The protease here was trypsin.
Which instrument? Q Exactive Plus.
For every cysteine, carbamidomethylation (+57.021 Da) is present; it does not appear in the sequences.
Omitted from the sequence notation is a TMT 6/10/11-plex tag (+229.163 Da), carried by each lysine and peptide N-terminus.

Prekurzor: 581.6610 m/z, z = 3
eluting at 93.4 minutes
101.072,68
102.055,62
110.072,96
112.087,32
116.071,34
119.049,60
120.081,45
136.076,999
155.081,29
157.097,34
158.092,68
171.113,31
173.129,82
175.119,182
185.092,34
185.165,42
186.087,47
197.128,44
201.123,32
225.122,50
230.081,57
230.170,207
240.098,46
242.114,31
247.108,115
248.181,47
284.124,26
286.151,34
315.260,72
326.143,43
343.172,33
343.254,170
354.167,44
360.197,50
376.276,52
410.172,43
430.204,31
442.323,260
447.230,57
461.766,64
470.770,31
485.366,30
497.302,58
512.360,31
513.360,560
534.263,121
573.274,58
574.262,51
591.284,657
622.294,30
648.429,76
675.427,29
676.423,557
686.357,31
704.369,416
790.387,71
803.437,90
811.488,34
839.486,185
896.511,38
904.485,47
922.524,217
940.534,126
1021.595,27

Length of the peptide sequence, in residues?
Residue count: 14.

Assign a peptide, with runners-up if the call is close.
LVAYYTVIGSSGQR [high]

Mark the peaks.
101.072  immonium Q
112.087  immonium R-NH3
136.076  immonium Y
158.092  y1-NH3
171.113  int. VA
173.129  int. TV-CO
175.119  y1
186.087  int. GQ
201.123  int. TV
230.170  intact tag
286.151  y2-NH3
315.260  a1
343.172  y3-NH3
343.254  b1
360.197  y3
430.204  y4-NH3
442.323  b2
447.230  y4
485.366  a3
513.360  b3
534.263  y5
573.274  y6-H2O
574.262  y6-NH3
591.284  y6
648.429  a4
676.423  b4
686.357  y7-H2O
704.369  y7
803.437  y8
811.488  a5
839.486  b5
904.485  y9
922.524  b6-H2O
940.534  b6
1021.595  b7-H2O

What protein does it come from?
Complement C3 (C3, A0A8C0NYP3), residues 579 to 592.